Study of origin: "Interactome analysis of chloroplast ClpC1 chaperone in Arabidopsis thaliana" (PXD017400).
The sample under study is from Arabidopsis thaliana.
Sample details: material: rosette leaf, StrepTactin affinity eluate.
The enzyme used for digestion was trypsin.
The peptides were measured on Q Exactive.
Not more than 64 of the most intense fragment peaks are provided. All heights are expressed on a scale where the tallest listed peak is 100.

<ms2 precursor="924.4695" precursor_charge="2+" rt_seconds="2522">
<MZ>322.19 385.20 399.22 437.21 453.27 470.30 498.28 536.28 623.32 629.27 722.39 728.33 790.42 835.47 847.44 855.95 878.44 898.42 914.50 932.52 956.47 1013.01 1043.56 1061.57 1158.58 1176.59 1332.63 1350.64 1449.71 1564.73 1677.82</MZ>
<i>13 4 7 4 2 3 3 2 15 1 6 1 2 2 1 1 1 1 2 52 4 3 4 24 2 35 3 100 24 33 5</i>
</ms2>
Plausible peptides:
1) GILDVC(pam)DEPLVSVDFR: 90%
Modifications: propionamide on C6
Chemical formula: C81H130N20O27S
Calculated mass: 1846.9135 Da
Intensity explained: 92%
Bond coverage: 13 of 15
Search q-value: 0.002
Measured neutral mass: 1846.924 Da
Order taken from the database: G1-I2, F15-R16
Identified fragments: y(2) +FR 322.19, y(3) +D 437.21, y(4) +V 536.28, y(5) +S 623.32, y(6) +V 722.39, y(7) +L 835.47, y(8) +P 932.52, y(9) +E 1061.57, y(10) +D 1176.59, y(11) +C(pam) 1350.64, y(12) +V 1449.71, y(13) +D 1564.73, y(14) +L 1677.82, b(4) 399.22, y(9)-H2O 1043.56, y(10)-H2O 1158.58, y(11)-H2O 1332.63